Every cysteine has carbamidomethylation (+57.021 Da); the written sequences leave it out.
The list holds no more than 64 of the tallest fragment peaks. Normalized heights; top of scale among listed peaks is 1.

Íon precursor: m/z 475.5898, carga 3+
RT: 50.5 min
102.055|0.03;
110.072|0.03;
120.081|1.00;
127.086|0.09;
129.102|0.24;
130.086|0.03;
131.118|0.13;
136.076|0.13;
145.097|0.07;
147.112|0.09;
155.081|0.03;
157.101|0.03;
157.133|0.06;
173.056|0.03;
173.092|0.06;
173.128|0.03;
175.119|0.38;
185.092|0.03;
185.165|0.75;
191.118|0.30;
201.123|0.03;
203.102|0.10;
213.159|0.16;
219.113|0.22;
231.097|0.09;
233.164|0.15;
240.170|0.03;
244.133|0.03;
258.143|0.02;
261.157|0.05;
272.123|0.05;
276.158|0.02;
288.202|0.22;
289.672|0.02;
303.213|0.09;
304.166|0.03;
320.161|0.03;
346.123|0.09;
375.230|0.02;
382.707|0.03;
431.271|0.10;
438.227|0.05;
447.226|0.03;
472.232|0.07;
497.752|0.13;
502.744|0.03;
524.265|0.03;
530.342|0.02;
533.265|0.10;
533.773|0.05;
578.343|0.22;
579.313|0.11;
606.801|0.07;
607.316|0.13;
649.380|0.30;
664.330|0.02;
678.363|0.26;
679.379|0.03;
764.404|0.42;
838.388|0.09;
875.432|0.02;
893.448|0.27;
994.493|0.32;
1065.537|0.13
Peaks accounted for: 175.119 y1 | 303.213 y2 | 578.343 y4 | 289.672 y4 2+ | 649.380 y5 | 764.404 y6 | 382.707 y6 2+ | 893.448 y7 | 447.226 y7 2+ | 497.752 y8 2+ | 1065.537 y9 | 533.265 y9 2+ | 606.801 y10 2+ | 213.159 b2 | 431.271 b4 | 994.493 b9 | 875.432 y7-H2O | 438.227 y7-H2O 2+ | 524.265 y9-H2O 2+ | 185.165 a2 | 145.097 internal AT-CO | 155.081 internal AT-H2O | 173.092 internal AT | 191.118 internal FA-CO | 203.102 internal TE-CO | 219.113 internal FA | 231.097 internal TE | 320.161 internal FAT | 346.123 internal TED | 102.055 immonium E | 120.081 immonium F
Call: VLFATEDAFQKR, probability 99%
Theoretical neutral mass: 1423.7460 Da; Share of listed intensity explained: 70%; Backbone bonds with an ion: 10 of 11; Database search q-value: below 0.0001; Organism: Dreissena polymorpha; Order not shown by the fragments: V1-L2

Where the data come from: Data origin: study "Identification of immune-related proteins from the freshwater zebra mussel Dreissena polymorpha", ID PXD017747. Organism: Dreissena polymorpha. Digestion: trypsin. MS instrument: Q Exactive HF.